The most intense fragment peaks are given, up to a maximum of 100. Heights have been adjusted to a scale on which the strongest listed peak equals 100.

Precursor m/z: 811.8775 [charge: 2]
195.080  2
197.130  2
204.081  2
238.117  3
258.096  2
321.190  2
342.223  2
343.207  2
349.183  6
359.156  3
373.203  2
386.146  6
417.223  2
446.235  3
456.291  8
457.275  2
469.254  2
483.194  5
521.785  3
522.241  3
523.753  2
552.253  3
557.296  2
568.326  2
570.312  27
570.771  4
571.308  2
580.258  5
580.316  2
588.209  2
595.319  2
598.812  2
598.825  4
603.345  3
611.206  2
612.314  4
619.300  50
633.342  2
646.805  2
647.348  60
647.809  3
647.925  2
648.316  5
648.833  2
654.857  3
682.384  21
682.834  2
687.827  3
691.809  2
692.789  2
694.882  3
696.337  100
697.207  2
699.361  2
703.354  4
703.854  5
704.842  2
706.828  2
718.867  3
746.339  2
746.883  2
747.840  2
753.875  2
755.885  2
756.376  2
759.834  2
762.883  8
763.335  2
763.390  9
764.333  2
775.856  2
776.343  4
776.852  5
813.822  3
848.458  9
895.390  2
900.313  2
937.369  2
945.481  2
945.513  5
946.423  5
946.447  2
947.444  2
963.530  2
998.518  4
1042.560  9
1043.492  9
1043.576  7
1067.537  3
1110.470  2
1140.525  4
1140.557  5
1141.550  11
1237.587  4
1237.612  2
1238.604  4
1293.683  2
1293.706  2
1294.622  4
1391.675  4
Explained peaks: 456.291 (y4+) | 682.384 (y6+ +PE) | 946.447 (y8+ +PS[Phospho]) | 1043.492 (y9+ +P) | 522.241 (y9++) | 1140.557 (y10+ +P) | 570.771 (y10++) | 1237.587 (y11+ +P) | 619.300 (y11++) | 1294.622 (y12+ +G) | 647.809 (y12++) | 1391.675 (y13+ +P) | 696.337 (y13++) | 776.343 (y14++ +C[Carbamidomethyl]) | 386.146 (b4+) | 483.194 (b5+ +P) | 580.258 (b6+ +P) | 848.458 (y8-H3PO4+) | 945.513 (y9-H3PO4+) | 1042.560 (y10-H3PO4+) | 521.785 (y10-H3PO4++) | 570.312 (y11-H3PO4++) | 598.825 (y12-H3PO4++) | 1293.706 (y13-H3PO4+) | 647.348 (y13-H3PO4++) | 687.827 (y13-NH3++) | 204.081 (a2+) | 762.883 (prec-H3PO4++) | 349.183 (internal PGPP) | 446.235 (internal PGPPP) | 648.316 (y12++ iso1) | 763.390 (prec-H3PO4++ iso1) | 947.444 (y8+ iso1)
Proposed peptide: AC[Carbamidomethyl]PGPPPPS[Phospho]PEPLAR (0.99)
Modifications: carbamidomethylation on C2 and phosphorylation on S9
Formula: C68H108N19O23PS
Theoretical neutral mass: 1621.7324 Da
Explained intensity: 70%
Bond coverage: 9 of 14
Protein match: Bcl-2-like protein 12 (BCL2L12, Q9HB09)
Location: 181-195
Measured neutral mass: 1621.740 Da

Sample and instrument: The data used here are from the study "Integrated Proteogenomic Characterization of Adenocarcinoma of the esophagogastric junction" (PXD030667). This one is from Homo sapiens. The enzyme used for digestion was trypsin. Recorded on autoflex.